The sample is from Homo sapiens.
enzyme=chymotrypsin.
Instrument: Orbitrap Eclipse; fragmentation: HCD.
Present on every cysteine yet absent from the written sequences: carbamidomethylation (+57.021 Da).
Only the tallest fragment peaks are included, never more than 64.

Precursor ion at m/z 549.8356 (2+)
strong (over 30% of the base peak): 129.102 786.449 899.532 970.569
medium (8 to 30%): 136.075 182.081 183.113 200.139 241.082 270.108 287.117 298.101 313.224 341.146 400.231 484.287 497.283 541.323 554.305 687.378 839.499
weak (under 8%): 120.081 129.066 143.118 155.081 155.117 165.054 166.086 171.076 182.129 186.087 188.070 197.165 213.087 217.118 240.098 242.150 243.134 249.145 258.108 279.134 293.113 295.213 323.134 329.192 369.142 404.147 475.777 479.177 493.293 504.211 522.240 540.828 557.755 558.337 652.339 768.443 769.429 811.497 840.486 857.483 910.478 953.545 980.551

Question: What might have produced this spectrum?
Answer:
  KAIVERAAQL | 99%

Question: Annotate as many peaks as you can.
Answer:
970.569 y9
899.532 y8
786.449 y7
687.378 y6
541.323 prec-NH3++
200.139 b2
484.287 b9++
313.224 b3
183.113 b2-NH3
558.337 y5
242.150 y2-H2O
768.443 y7-H2O
953.545 y9-NH3
769.429 y7-NH3
243.134 y2-NH3
295.213 b3-H2O
475.777 b9-NH3++
182.129 b2-H2O
540.828 prec-H2O++

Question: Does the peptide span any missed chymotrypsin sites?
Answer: No missed sites.

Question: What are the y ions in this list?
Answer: y5, y6, y7, y8 and y9.